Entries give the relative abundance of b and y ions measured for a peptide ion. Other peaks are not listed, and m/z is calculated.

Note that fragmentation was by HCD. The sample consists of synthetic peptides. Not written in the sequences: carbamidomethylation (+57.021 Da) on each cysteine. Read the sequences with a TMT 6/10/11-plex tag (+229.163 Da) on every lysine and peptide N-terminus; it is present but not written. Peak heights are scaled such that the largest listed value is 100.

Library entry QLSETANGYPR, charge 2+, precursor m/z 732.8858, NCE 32
mz 492.257 rel_int 100.0 assignment y4,
mz 358.229 rel_int 39.0 assignment b1,
mz 175.119 rel_int 18.0 assignment y1,
mz 471.313 rel_int 18.0 assignment b2,
mz 687.387 rel_int 14.0 assignment b4,
mz 272.172 rel_int 13.0 assignment y2,
mz 859.472 rel_int 12.0 assignment b6,
mz 994.459 rel_int 11.0 assignment y9,
mz 788.435 rel_int 10.0 assignment b5,
mz 1107.543 rel_int 9.0 assignment y10,
mz 558.345 rel_int 8.0 assignment b3,
mz 778.384 rel_int 6.0 assignment y7,
mz 1030.537 rel_int 6.0 assignment b8,
mz 1193.600 rel_int 5.0 assignment b9,
mz 973.515 rel_int 4.0 assignment b7

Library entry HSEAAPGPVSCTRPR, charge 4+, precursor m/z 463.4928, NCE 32
mz 563.793 rel_int 100.0 assignment y10 2+,
mz 327.674 rel_int 53.0 assignment b4 2+,
mz 515.267 rel_int 51.0 assignment y9 2+,
mz 292.156 rel_int 30.0 assignment b3 2+,
mz 486.756 rel_int 30.0 assignment y8 2+,
mz 376.198 rel_int 28.0 assignment y10 3+,
mz 654.341 rel_int 22.0 assignment b4,
mz 725.378 rel_int 19.0 assignment b5,
mz 583.304 rel_int 12.0 assignment b3,
mz 367.229 rel_int 11.0 assignment b1,
mz 599.311 rel_int 8.0 assignment y11 2+,
mz 324.840 rel_int 7.0 assignment y8 3+,
mz 363.193 rel_int 7.0 assignment b5 2+,
mz 634.830 rel_int 6.0 assignment y12 2+,
mz 227.634 rel_int 4.0 assignment b2 2+,
mz 438.229 rel_int 4.0 assignment y7 2+,
mz 454.261 rel_int 4.0 assignment b2,
mz 272.172 rel_int 3.0 assignment y2,
mz 388.695 rel_int 3.0 assignment y6 2+,
mz 776.383 rel_int 3.0 assignment y6,
mz 184.118 rel_int 2.0 assignment b1 2+,
mz 175.119 rel_int 1.0 assignment y1,
mz 1029.526 rel_int 1.0 assignment y9

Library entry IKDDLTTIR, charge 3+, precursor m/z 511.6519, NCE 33
mz 465.787 rel_int 100.0 assignment b4 2+,
mz 623.376 rel_int 62.0 assignment b7 2+,
mz 408.273 rel_int 59.0 assignment b3 2+,
mz 175.119 rel_int 55.0 assignment y1,
mz 603.382 rel_int 51.0 assignment y5,
mz 572.853 rel_int 30.0 assignment b6 2+,
mz 679.918 rel_int 29.0 assignment b8 2+,
mz 718.409 rel_int 29.0 assignment y6,
mz 595.851 rel_int 22.0 assignment y8 2+,
mz 522.329 rel_int 18.0 assignment b5 2+,
mz 490.298 rel_int 7.0 assignment y4,
mz 350.760 rel_int 6.0 assignment b2 2+,
mz 343.254 rel_int 5.0 assignment b1,
mz 833.436 rel_int 5.0 assignment y7,
mz 389.251 rel_int 3.0 assignment y3,
mz 288.203 rel_int 2.0 assignment y2

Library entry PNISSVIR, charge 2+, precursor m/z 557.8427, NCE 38
mz 175.119 rel_int 100.0 assignment y1,
mz 728.414 rel_int 41.0 assignment b5,
mz 827.482 rel_int 26.0 assignment b6,
mz 441.266 rel_int 20.0 assignment b2,
mz 940.567 rel_int 14.0 assignment b7,
mz 554.350 rel_int 13.0 assignment b3,
mz 561.336 rel_int 12.0 assignment y5,
mz 641.382 rel_int 12.0 assignment b4,
mz 288.203 rel_int 8.0 assignment y2,
mz 674.420 rel_int 6.0 assignment y6,
mz 788.462 rel_int 6.0 assignment y7,
mz 474.303 rel_int 5.0 assignment y4,
mz 387.271 rel_int 3.0 assignment y3